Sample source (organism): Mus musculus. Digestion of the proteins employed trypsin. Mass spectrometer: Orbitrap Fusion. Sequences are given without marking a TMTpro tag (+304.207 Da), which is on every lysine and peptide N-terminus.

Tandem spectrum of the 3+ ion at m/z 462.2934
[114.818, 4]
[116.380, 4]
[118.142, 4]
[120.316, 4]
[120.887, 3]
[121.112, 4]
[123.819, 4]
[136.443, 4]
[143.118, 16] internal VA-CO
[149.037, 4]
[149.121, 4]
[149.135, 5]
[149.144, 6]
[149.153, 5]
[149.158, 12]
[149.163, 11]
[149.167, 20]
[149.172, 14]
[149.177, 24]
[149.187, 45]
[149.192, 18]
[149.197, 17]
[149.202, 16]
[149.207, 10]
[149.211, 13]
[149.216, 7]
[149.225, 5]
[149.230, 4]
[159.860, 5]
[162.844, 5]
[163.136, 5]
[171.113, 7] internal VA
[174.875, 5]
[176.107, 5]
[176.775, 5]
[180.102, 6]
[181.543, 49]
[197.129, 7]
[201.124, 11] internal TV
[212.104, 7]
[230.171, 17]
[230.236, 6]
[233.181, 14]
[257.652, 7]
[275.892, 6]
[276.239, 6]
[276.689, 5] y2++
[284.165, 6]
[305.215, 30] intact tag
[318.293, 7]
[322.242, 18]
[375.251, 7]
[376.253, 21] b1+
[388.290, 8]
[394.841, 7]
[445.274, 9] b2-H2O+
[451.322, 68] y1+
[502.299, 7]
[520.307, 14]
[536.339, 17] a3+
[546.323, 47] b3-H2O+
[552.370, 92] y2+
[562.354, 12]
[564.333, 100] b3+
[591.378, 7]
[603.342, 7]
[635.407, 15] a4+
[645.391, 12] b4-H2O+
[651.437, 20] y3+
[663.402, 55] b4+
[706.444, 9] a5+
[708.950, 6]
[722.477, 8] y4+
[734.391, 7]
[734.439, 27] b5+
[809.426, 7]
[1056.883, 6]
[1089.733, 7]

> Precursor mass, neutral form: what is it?
1383.858 Da; that is (m/z − 1.00728) times 3.

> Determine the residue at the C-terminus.
Lysine, i.e. K.

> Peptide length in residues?
8 residues.

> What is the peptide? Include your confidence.
ASTVAVTK, high, 99%

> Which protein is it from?
Golgin subfamily A member 3 (Golga3, P55937), residues 201 to 208.

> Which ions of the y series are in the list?
y1, y2, y3 and y4.

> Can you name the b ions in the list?
b1, b3, b4 and b5.

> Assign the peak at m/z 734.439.
The identity of the m/z 734.439 peak is b5+: the first 5 residues (ASTVA), charge 1+.